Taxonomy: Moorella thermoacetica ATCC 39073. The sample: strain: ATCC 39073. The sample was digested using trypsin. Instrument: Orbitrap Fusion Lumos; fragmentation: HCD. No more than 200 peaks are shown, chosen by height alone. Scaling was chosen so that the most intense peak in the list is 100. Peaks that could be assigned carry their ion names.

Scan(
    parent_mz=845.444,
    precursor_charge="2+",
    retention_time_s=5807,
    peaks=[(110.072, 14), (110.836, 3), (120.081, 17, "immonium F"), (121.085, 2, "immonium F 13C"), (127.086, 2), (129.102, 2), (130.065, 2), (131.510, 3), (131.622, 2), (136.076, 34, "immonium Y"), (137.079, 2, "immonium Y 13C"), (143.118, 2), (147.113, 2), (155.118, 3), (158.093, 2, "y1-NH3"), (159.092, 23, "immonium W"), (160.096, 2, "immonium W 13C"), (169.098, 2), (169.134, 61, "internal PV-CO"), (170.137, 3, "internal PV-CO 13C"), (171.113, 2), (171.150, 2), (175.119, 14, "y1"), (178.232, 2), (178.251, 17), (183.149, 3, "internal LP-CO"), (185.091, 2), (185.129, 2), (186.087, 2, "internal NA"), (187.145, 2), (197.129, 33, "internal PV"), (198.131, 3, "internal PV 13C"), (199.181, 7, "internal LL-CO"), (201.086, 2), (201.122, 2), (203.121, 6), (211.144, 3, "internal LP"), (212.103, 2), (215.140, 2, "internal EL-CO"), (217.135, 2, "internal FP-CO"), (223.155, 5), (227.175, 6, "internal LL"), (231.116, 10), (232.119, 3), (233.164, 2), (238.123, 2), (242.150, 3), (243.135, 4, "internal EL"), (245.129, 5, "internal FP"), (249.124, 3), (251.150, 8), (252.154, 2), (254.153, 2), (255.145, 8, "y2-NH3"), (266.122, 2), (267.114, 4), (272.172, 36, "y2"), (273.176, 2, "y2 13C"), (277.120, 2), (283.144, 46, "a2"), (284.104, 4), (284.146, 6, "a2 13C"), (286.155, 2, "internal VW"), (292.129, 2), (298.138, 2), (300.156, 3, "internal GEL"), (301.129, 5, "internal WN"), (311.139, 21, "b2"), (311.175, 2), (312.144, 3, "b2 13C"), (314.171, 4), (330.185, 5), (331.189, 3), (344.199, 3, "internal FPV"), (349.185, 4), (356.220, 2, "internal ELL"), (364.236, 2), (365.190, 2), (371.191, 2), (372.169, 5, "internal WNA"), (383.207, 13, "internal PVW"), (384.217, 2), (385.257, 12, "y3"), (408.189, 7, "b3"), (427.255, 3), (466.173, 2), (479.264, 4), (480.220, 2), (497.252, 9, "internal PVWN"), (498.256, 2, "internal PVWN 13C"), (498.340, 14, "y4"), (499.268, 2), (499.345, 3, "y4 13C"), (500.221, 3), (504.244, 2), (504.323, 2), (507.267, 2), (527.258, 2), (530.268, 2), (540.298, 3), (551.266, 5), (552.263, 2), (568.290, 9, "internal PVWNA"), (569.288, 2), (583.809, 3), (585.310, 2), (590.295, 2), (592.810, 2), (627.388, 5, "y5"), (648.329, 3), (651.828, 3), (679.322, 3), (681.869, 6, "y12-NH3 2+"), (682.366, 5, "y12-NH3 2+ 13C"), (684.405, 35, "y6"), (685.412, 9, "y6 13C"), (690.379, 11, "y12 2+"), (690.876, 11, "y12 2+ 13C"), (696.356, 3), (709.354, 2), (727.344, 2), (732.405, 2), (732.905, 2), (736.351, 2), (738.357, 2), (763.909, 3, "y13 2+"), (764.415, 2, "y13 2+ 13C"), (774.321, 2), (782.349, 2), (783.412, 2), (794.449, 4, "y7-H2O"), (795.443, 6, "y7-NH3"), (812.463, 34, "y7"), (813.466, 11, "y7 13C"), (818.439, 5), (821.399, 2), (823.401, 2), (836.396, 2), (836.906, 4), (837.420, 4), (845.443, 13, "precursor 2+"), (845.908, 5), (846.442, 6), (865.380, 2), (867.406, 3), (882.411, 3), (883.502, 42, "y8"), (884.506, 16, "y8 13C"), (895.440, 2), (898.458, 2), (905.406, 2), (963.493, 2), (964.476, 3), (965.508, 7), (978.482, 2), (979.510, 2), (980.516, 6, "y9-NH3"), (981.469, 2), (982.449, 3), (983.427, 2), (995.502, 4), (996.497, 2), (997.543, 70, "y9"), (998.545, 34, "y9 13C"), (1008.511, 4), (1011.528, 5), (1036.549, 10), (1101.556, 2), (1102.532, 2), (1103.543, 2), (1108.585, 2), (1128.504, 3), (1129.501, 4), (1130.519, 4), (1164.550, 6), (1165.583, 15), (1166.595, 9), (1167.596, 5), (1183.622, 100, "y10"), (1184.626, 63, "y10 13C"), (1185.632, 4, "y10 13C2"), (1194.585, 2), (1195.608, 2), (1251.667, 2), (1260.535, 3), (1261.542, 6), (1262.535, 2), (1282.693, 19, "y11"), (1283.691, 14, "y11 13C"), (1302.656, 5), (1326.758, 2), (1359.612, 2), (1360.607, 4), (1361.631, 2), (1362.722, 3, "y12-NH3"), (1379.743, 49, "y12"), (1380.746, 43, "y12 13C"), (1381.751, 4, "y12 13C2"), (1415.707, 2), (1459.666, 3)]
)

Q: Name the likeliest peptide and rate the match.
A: YFPVWNAQGELLPR (confidence 99%)

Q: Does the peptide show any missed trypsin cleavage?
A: Zero missed sites.